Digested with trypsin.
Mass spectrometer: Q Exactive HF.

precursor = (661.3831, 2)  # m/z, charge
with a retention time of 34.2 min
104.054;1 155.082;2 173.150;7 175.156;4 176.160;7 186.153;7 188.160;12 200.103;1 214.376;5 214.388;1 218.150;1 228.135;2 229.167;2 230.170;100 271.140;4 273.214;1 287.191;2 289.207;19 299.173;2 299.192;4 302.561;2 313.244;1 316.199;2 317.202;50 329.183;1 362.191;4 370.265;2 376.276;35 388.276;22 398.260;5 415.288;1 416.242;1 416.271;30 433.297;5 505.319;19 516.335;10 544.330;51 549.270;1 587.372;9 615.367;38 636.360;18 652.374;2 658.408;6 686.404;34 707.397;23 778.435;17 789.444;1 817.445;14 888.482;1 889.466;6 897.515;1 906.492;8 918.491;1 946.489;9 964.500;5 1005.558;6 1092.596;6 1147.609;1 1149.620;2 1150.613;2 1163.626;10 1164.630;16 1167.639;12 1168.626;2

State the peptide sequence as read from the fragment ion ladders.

The precursor is at m/z 661.3831, its charge is 2+, and its neutral mass is 1320.752 Da.

We read the y series from the C-terminus, starting from water plus a proton (19.018):
y1 376.276: +357.258 = K(+229.16)
y2 505.319: +129.043 = E
y3 636.360: +131.041 = M
y4 707.397: +71.037 = A
y5 778.435: +71.038 = A
y6 906.492: +128.057 = Q
y7 1005.558: +99.066 = V
The gap from the last y ion to the whole peptide (MH+) is 316.20, which corresponds to S with the terminal +229.16

Beginning at a proton (1.007), read the b ions from the N-terminus:
b1 317.202: +316.195 = S with the terminal +229.16
b2 416.271: +99.069 = V
b3 544.330: +128.059 = Q
b4 615.367: +71.037 = A
b5 686.404: +71.037 = A
b6 817.445: +131.041 = M
b7 946.489: +129.044 = E
From the end of the b ladder to the whole peptide (MH+, less water): 357.26 = K(+229.16)

Matched peptide: [TMT6plex]-SVQAAMEK[TMT6plex]. Calculated mass: 1320.748 Da.

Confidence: 99%
Annotation: 104.054 [imm M], 200.103 [internal QA], 228.135 [internal VQ], 230.170 [intact tag], 271.140 [internal QAA], 289.207 [a1], 299.173 [internal VQA], 317.202 [b1], 376.276 [y1], 388.276 [a2], 398.260 [b2-H2O], 416.271 [b2], 505.319 [y2], 516.335 [a3], 544.330 [b3], 587.372 [a4], 615.367 [b4], 636.360 [y3], 652.374 [prec-H2O^2], 658.408 [a5], 686.404 [b5], 707.397 [y4], 778.435 [y5], 789.444 [a6], 817.445 [b6], 888.482 [y6-H2O], 889.466 [y6-NH3], 906.492 [y6], 918.491 [a7], 946.489 [b7], 1005.558 [y7]